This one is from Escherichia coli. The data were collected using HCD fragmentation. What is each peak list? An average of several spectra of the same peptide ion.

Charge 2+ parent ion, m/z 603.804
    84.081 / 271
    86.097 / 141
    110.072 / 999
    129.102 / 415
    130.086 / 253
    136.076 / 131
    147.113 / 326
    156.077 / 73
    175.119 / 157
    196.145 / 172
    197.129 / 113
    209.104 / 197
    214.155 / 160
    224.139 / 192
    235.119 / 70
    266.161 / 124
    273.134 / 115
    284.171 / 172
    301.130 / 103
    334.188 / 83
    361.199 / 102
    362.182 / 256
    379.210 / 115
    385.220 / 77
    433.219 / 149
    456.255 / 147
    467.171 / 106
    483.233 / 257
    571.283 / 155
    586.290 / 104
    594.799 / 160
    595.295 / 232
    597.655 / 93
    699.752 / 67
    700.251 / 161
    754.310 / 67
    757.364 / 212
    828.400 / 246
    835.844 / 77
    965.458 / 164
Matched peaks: 110.072: immonium H, 129.102: y(1)-H2O, 147.113: y(1), 84.081: immonium K-NH3, 483.233: y(8)(2+), 362.182: b(3)-NH3, 130.086: y(1)-NH3, 828.400: y(7), 595.295: precursor-NH3(2+), 757.364: y(6), 209.104: internal HA, 224.139: b(2)-H2O, 284.171: y(2), 965.458: y(8), 594.799: precursor-H2O(2+), 214.155: a(2), 571.283: y(5), 433.219: b(4)-NH3, 456.255: y(4), 86.097: immonium L/I, 266.161: y(2)-H2O, 379.210: b(3), 361.199: b(3)-H2O, 385.220: y(3)
Best match: QLHAWN[Deamidated]ATHK 99%
PTMs: deamidation on N6
Elemental formula: C54H79N17O15
Theoretical neutral mass: 1205.5942 Da
Matched intensity: 77%